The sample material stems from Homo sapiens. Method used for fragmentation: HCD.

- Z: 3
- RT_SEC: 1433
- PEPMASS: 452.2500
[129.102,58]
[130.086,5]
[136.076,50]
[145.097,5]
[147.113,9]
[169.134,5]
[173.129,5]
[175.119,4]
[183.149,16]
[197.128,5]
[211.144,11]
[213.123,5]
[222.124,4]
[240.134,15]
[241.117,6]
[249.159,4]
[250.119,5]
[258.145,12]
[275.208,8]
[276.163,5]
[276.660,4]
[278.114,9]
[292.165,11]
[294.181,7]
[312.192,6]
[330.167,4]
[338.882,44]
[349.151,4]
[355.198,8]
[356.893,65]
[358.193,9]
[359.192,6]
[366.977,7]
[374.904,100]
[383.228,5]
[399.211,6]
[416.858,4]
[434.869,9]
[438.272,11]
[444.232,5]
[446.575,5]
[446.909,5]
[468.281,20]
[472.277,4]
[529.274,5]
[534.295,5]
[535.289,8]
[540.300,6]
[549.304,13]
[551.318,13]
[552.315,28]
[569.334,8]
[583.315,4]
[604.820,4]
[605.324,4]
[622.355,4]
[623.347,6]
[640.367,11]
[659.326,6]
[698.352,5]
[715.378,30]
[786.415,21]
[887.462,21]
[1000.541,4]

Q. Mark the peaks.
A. y1 +K 147.11, y2 +K 275.21, y3 +Y 438.27, y4 +N 552.32, y4++ 276.66, y5 +Y 715.38, y5++ 358.19, y6 +A 786.42, y7 +T 887.46, y7++ 444.23, y8 +L 1000.54, y9++ +P 549.30, b2 +KE 258.15, b3 +P 355.20, b4 +L 468.28, b5 +T 569.33, b6 +A 640.37, b10++ 604.82, y1-H2O 129.10, y1-NH3 130.09, y4-NH3 535.29, y5-NH3 698.35, y9-H2O++ 540.30, b2-H2O 240.13, b2-NH3 241.12, b5-H2O 551.32, b5-H2O++ 276.16, b6-H2O 622.36, b6-NH3 623.35, p-NH3+++ 446.58, int PL-CO 183.15, int PL 211.14, int YN-CO 250.12, int YN 278.11, int YK 292.17, int PLT-H2O 294.18, int PLT 312.19, int AYN 349.15, int PLTA 383.23, imm. Y 136.08, p-NH3+++ isotope 446.91, b10++ isotope 605.32

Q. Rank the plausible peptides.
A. KEPLTAYNYKK
Conf.: very high, 99%

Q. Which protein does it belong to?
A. Multiple inositol polyphosphate phosphatase 1 (MINPP1, Q9UNW1), residues 387 to 397.

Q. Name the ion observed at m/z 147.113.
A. That peak, m/z 147.113, is y1: the last residue (K), charge 1+.